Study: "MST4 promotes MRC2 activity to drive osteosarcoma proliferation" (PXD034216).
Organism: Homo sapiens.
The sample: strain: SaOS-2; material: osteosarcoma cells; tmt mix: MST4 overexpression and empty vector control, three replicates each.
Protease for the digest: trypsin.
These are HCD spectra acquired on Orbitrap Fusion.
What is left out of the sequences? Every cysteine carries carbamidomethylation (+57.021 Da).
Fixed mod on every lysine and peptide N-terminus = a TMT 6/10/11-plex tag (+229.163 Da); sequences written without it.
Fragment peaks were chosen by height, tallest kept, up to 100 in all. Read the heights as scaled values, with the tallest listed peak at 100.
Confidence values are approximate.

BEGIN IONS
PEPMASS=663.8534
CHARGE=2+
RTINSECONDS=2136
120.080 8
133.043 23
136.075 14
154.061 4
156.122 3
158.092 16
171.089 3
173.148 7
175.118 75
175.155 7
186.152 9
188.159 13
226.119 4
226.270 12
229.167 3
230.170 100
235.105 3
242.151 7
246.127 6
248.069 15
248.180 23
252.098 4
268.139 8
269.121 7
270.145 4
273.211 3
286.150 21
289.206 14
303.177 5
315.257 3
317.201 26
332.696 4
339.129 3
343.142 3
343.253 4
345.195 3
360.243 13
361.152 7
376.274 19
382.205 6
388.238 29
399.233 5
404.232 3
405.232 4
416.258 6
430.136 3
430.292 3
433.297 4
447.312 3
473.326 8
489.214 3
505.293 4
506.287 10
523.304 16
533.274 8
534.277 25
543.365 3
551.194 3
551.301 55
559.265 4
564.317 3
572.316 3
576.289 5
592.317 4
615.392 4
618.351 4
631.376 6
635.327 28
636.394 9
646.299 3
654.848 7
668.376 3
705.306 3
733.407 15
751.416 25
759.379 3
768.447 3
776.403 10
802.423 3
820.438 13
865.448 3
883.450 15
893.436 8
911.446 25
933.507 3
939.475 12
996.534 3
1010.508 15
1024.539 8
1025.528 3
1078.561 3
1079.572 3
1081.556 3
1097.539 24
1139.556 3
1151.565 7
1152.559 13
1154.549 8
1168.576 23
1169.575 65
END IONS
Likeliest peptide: SAYLSCLQR - 0.99
Mods: only the fixed ones | Elemental formula: C54[13C]4H96N15[15N]O17S | Monoisotopic mass: 1325.6965 Da | Precursor mass error: -3.2 ppm | Share of listed intensity explained: 53% | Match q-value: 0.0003 | Order taken from the database: L4-S5
Ion assignments: 175.118 (y1 +R), 303.177 (y2 +Q), 416.258 (y3 +L), 576.289 (y4 +C), 776.403 (y6 +LS), 939.475 (y7 +Y), 1010.508 (y8 +A), 317.201 (b1 +S), 388.238 (b2 +A), 551.301 (b3 +Y), 751.416 (b5 +LS), 911.446 (b6 +C), 1024.539 (b7 +L), 158.092 (y1-NH3), 286.150 (y2-NH3), 399.233 (y3-NH3), 559.265 (y4-NH3), 646.299 (y5-NH3), 759.379 (y6-NH3), 733.407 (b5-H2O), 893.436 (b6-H2O), 289.206 (a1), 360.243 (a2), 523.304 (a3), 883.450 (a6), 996.534 (a7), 654.848 (prec-H2O++), 343.142 (int LSC-H2O), 361.152 (int LSC), 489.214 (int SCLQ), 133.043 (imm(C(cam))), 136.075 (imm(Y)), 230.170 (tag ion)